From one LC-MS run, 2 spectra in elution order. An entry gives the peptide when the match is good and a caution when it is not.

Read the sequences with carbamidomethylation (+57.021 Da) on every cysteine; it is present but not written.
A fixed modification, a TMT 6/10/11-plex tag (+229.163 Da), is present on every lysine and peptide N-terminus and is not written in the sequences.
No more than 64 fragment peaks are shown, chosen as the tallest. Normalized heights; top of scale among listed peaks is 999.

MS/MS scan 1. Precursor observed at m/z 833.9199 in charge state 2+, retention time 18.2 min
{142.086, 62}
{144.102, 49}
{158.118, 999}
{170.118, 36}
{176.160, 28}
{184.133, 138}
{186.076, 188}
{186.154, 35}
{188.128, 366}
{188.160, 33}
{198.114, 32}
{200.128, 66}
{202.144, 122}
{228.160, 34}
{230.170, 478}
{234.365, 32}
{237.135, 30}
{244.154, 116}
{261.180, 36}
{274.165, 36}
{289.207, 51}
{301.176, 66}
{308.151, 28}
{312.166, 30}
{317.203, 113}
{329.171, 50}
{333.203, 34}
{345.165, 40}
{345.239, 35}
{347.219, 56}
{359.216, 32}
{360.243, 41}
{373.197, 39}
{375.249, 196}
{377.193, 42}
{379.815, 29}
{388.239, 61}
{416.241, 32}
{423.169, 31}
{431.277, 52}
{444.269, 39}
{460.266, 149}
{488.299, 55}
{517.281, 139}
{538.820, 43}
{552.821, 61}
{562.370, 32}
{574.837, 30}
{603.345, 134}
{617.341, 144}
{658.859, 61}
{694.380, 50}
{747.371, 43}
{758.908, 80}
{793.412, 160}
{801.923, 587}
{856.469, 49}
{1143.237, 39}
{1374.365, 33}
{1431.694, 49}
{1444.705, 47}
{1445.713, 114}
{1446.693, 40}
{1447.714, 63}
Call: unidentified

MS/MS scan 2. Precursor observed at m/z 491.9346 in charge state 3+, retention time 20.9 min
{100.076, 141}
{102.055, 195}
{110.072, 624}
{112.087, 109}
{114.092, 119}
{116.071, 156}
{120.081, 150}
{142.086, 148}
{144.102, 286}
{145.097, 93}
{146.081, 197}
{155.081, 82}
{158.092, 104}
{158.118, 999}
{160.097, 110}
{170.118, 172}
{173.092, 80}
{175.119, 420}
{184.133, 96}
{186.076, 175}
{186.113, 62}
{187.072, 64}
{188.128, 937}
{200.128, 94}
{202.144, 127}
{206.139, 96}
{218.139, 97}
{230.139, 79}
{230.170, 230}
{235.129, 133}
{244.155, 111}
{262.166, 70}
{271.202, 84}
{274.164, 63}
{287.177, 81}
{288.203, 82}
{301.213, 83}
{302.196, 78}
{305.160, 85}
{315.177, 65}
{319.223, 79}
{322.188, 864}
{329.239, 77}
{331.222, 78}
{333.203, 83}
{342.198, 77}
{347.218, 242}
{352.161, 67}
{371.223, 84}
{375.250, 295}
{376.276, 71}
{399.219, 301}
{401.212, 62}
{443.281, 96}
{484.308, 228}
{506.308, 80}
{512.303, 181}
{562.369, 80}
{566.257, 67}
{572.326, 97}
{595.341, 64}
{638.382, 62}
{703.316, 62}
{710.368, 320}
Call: VNEAEEERLR
P(correct): 80%
Peak annotations:
mz,ion
102.06,E immonium
112.09,R-NH3 immonium
158.09,y1-NH3
175.12,y1
230.17,whole tag
287.18,y4++
288.20,y2
329.24,b1
443.28,b2
572.33,b3

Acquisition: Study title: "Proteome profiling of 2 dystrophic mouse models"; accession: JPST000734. Species sampled: Mus musculus. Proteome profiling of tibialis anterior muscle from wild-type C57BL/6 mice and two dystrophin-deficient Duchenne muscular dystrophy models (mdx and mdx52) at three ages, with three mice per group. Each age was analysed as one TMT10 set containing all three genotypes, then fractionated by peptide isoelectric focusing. Recorded for this sample: strain: C57BL/6 background; material: tibialis anterior muscle; health: mixed: healthy and Duchenne muscular dystrophy models; time: 80 weeks of age; multiplexed genotypes: wild type, mdx, mdx52 (3 mice each); fraction: IEF fraction 49. Proteolytic enzyme: trypsin. Instrument: Q Exactive, HCD.